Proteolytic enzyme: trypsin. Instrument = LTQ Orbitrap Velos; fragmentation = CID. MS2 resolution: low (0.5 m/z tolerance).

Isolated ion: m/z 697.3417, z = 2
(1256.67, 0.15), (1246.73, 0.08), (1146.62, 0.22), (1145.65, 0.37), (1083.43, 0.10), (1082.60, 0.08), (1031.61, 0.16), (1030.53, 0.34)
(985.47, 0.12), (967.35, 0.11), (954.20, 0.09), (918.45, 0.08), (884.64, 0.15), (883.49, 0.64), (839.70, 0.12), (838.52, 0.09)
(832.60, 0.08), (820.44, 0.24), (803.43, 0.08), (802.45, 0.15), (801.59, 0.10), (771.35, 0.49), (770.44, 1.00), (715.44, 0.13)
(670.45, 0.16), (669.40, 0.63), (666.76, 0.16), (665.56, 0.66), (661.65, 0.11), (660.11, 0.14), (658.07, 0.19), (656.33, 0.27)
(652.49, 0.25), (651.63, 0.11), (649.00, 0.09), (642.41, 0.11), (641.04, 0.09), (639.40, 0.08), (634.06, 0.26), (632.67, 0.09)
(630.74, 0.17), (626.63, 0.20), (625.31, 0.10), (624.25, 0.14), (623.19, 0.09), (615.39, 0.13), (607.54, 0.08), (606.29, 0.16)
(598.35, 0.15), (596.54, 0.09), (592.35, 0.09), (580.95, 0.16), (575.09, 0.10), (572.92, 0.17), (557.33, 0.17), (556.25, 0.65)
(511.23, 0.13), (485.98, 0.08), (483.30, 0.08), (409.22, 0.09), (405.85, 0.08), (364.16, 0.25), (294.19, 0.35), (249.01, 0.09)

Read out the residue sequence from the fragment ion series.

Since the precursor at m/z 697.3417 has charge 2+, its neutral mass is 1392.669 Da.

y ions read from the C-terminal end; the starting point is water plus a proton (19.018):
y2 294.19: +275.17 = a gap that could be C(+57.02) + D, or F + K/Q, or K/Q + M(+15.99)
y3 409.22: +115.03 = D
y4 556.25: +147.03 = F
y5 669.40: +113.15 = L/I
y6 770.44: +101.04 = T
y7 883.49: +113.05 = L/I
y8 1030.53: +147.04 = F
y9 1145.65: +115.12 = D
y10 1246.73: +101.08 = T
Gap from the last y ion to MH+: 146.95 = possibly F, or M(+15.99)

Take a proton (1.007) as the start and read the b series from the N-terminus:
b2 249.01: +248.00 = a gap that could be F + T, or M(+15.99) + T
b3 364.16: +115.15 = D
b4 511.23: +147.07 = F
b5 624.25: +113.02 = L/I
b7 838.52: +214.27 = a gap that could be D + V, or L/I + T
b8 985.47: +146.95 = F
The last b ion falls 390.20 short of MH+ minus water, which corresponds to residues left unassigned

Partial sequence: [146.95]TDFLTLFD[275.17]. Leu and Ile weigh the same, so both are written L.

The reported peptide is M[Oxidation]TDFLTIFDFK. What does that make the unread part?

146.95: M[Oxidation], 147.035 by calculation
275.17: FK, 275.163 by calculation
Calculated mass 1392.664 Da; observed 1392.669 Da.

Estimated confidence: 0.99
Ion assignments:
b2: 249.01
y2: 294.19
b3: 364.16
y3: 409.22
a4: 483.30
b4: 511.23
y4: 556.25
y4 M+1: 557.33
b5-H2O: 606.29
b5: 624.25
y5: 669.40
y5 M+1: 670.45
y6: 770.44
y6 M+1: 771.35
b7-H2O: 820.44
b7: 838.52
y7: 883.49
y7 M+1: 884.64
b8: 985.47
y8: 1030.53
y8 M+1: 1031.61
b9-H2O: 1082.60
y9: 1145.65
y9 M+1: 1146.62
y10: 1246.73